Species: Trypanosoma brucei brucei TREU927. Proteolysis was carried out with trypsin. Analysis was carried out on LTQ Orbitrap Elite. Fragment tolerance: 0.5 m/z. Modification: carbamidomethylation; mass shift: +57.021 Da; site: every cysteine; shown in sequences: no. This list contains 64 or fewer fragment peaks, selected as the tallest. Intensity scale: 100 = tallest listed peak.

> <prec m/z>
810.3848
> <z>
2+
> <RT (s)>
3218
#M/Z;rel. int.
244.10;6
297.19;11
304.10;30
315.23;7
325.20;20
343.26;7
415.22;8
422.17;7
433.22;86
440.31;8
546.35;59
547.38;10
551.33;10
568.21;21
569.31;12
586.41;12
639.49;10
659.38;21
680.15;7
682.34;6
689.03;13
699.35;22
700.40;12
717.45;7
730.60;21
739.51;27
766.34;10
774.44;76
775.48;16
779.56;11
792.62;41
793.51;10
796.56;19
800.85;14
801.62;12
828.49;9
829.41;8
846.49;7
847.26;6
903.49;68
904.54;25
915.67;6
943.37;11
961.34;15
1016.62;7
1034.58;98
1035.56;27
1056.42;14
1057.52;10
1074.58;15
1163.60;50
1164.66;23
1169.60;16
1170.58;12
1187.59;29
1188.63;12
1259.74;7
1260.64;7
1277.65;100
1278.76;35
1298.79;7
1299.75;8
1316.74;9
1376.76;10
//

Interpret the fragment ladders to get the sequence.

Precursor (2+) at m/z 810.3848: neutral mass 1618.755 Da.

Take water plus a proton (19.018) as the start and read the y series from the C-terminus:
y2 304.10: +285.08 = a gap that may be E + R, or V + W (this step gives no order)
y3 433.22: +129.12 = E
y4 546.35: +113.13 = L/I
y5 659.38: +113.03 = L/I
y6 774.44: +115.06 = D
y7 903.49: +129.05 = E
y8 1034.58: +131.09 = M
y9 1163.60: +129.02 = E
y10 1277.65: +114.05 = N
y11 1376.76: +99.11 = V
MH+ minus the last y ion: 243.00 = a gap that may be D + K/Q, or E + N, or G + W, or R + S (this step gives no order)

From the N-terminus, the b series, with one proton (1.007) as its origin:
b 244.10: +243.09 = a gap that may be D + K/Q, or E + N, or G + W, or R + S (this step gives no order)
b 343.26: +99.16 = V
b 586.41: +243.15 = a gap that may be D + K/Q, or E + N, or G + W, or R + S (this step gives no order)
b 717.45: +131.04 = M
b 846.49: +129.04 = E
b 961.34: +114.85 = D
b 1074.58: +113.24 = L/I
b 1187.59: +113.01 = L/I
b 1316.74: +129.15 = E
What is left from the last b ion to MH+ less water: 285.01 = a gap that may be E + R, or V + W (this step gives no order)

These singly charged ions give only part of the sequence: <gap 243.09>VNEMEDLLE<gap 285.08>. Any L could be I.

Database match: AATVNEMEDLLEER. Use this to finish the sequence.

The gap of 243.09 is AAT, calculated 243.122.
The gap of 285.08 is ER, calculated 285.144.
Calculated mass 1618.751 Da; observed 1618.755 Da.

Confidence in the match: confident
Ions assigned:
b3+: 244.10
y2+: 304.10
a4+: 315.23
b4-H2O+: 325.20
b4+: 343.26
y3-H2O+: 415.22
y3+: 433.22
b5-NH3+: 440.31
y4+: 546.35
y4+ iso1: 547.38
b6+: 586.41
y10++: 639.49
y5+: 659.38
y11++: 689.03
b7-H2O+: 699.35
b7-H2O+ iso1: 700.40
b7+: 717.45
y12++: 739.51
y6+: 774.44
y6+ iso1: 775.48
b8-H2O+: 828.49
b8+: 846.49
y7+: 903.49
y7+ iso1: 904.54
b9-H2O+: 943.37
b9+: 961.34
y8-H2O+: 1016.62
y8+: 1034.58
y8+ iso1: 1035.56
b10-H2O+: 1056.42
b10+: 1074.58
y9+: 1163.60
y9+ iso1: 1164.66
b11-H2O+: 1169.60
b11+: 1187.59
b11+ iso1: 1188.63
y10-H2O+: 1259.74
y10-NH3+: 1260.64
y10+: 1277.65
y10+ iso1: 1278.76
b12-H2O+: 1298.79
b12-NH3+: 1299.75
b12+: 1316.74
y11+: 1376.76